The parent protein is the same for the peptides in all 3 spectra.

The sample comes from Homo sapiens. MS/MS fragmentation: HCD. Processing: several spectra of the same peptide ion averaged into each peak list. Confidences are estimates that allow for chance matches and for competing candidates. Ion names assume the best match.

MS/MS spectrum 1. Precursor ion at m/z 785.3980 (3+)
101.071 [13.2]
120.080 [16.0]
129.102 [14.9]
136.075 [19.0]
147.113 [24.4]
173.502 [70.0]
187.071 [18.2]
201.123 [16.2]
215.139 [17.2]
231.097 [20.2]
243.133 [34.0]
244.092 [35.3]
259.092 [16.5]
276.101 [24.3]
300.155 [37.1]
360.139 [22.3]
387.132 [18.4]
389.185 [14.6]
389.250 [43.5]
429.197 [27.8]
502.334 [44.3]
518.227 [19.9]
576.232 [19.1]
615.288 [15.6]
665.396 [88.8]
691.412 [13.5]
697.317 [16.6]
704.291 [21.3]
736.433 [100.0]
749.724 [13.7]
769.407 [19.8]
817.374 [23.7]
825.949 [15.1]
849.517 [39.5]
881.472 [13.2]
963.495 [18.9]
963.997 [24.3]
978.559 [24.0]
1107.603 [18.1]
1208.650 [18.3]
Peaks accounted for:
389.250 → y3 +KKN
502.334 → y4 +L
665.396 → y5 +Y
736.433 → y6 +A
849.517 → y7 +L
978.559 → y8 +E
1107.603 → y9 +E
1208.650 → y10 +T
769.407 → y13^2+ +ESL
825.949 → y14^2+ +I
963.495 → y16^2+ +M[Oxidation]Q
187.071 → b2 +AD
300.155 → b3 +L
429.197 → b4 +E
576.232 → b5 +M[Oxidation]
704.291 → b6 +Q
817.374 → b7 +I
881.472 → y15-NH3^2+
201.123 → internal-SL
215.139 → internal-LT
231.097 → internal-TE
243.133 → internal-LE
259.092 → internal-EE
276.101 → internal-M[Oxidation]Q
360.139 → internal-TEE
389.185 → internal-M[Oxidation]QI
518.227 → internal-LEM[Oxidation]Q
101.071 → imm. Q
136.075 → imm. Y
963.997 → y16^2+ isotope
Sequence: ADLEM[Oxidation]QIESLTEELAYLKKN
Confidence in the match: confident, 99%

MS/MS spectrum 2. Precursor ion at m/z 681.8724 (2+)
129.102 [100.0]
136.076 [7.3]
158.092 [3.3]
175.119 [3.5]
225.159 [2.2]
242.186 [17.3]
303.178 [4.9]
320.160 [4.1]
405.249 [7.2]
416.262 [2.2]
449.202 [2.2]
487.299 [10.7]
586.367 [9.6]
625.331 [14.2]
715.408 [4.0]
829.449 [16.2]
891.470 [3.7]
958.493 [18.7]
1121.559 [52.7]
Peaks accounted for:
303.178 → y2 +RQ
416.262 → y3 +L
487.299 → y4 +A
586.367 → y5 +V
715.408 → y6 +E
829.449 → y7 +N
958.493 → y8 +E
1121.559 → y9 +Y
625.331 → y10^2+ +K
242.186 → b2 +LK
405.249 → b3 +Y
225.159 → b2-NH3
136.076 → imm. Y
Sequence: LKYENEVALRQ
Confidence in the match: confident, 99%

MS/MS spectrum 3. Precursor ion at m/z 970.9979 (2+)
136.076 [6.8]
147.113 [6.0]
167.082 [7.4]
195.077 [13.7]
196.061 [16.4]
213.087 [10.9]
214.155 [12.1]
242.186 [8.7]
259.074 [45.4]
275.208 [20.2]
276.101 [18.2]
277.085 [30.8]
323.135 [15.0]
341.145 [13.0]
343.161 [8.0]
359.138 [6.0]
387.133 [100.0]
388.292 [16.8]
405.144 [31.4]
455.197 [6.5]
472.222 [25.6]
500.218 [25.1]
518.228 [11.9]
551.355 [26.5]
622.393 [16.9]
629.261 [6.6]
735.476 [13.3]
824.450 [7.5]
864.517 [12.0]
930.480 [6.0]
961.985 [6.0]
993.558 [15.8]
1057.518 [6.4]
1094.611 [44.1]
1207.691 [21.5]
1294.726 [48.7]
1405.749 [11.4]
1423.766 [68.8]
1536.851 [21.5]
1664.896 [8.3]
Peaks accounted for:
147.113 → y1 +K
275.208 → y2 +K
388.292 → y3 +L
551.355 → y4 +Y
622.393 → y5 +A
735.476 → y6 +L
864.517 → y7 +E
993.558 → y8 +E
1094.611 → y9 +T
1207.691 → y10 +L
1294.726 → y11 +S
1423.766 → y12 +E
1536.851 → y13 +I
1664.896 → y14 +Q
277.085 → b2 +EM[Oxidation]
405.144 → b3 +Q
518.228 → b4 +I
1405.749 → y12-H2O
824.450 → y14-NH3^2+
213.087 → b2-CH4SO
259.074 → b2-H2O
341.145 → b3-CH4SO
387.133 → b3-H2O
500.218 → b4-H2O
629.261 → b5-H2O
961.985 → p-H2O^2+
242.186 → internal-LK
276.101 → internal-M[Oxidation]Q
136.076 → imm. Y
Sequence: EM[Oxidation]QIESLTEELAYLKK
Confidence in the match: confident, 99%

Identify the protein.
Keratin, type I cytoskeletal 10 (KRT10, P13645).

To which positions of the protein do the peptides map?
LKYENEVALRQ (236-246), ADLEMQIESLTEELAYLKKN (267-286), EMQIESLTEELAYLKK (270-285).

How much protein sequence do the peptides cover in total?
In residues: 31 of 584, or 5%.